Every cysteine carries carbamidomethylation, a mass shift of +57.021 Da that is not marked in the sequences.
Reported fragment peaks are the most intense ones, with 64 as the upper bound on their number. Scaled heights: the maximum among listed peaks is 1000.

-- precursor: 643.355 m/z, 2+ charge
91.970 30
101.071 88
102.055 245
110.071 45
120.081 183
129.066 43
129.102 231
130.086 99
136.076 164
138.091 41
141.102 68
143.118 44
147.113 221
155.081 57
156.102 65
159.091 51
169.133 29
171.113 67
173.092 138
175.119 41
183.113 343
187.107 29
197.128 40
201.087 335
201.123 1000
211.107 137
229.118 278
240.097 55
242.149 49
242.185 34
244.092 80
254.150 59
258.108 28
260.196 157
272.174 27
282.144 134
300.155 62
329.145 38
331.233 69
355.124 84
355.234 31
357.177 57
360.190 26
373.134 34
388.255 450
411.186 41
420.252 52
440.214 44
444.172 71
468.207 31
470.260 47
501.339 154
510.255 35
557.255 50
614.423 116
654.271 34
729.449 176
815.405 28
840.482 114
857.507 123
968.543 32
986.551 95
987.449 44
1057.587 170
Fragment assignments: 147.113: y1 +K, 260.196: y2 +L, 331.233: y3 +A, 388.255: y4 +G, 501.339: y5 +I, 614.423: y6 +L, 729.449: y7 +D, 857.507: y8 +Q, 986.551: y9 +E, 1057.587: y10 +A, 229.118: b2 +EV, 300.155: b3 +A, 557.255: b5 +EQ, 129.102: y1-18, 130.086: y1-17, 242.185: y2-18, 840.482: y8-17, 420.252: y8-18^2, 968.543: y9-18, 211.107: b2-18, 282.144: b3-18, 411.186: b4-18, 654.271: b6-18, 102.055: a1, 201.123: a2, 129.066: GA internal, 143.118: VA-28 internal, 171.113: VA internal, 173.092: AE-28 internal, 201.087: AE internal, 240.097: EQ-18 internal, 242.149: IGA internal, 244.092: QD internal, 258.108: EQ internal, 329.145: AEQ internal, 355.124: EQD-18 internal, 355.234: LIGA internal, 357.177: QDL internal, 373.134: EQD internal, 444.172: AEQD internal, 470.260: QDLI internal, 101.071: imm Q
Call: EVAEQDLIGALK
Conf.: 99%
Elemental formula: C56H96N14O20
Theoretical neutral mass: 1284.6925 Da
Matched intensity: 79%
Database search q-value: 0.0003
Observed mass: 1284.695 Da
Order taken from the database: E1-V2

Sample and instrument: Protein cleavage by trypsin. Spectra from Q Exactive, fragmentation method HCD.